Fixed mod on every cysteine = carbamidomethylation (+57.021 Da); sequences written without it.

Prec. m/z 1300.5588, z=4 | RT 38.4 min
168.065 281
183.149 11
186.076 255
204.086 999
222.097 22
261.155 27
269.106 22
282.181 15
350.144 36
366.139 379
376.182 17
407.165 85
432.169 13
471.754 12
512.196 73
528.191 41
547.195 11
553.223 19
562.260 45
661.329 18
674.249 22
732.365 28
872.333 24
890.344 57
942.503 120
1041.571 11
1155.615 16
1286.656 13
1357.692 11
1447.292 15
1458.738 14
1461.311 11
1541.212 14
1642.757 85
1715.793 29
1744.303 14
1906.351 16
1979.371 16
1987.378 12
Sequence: not identified
Precursor neutral mass: 5198.206 Da

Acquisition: The peptides result from digestion with trypsin. Spectra were acquired by HCD fragmentation.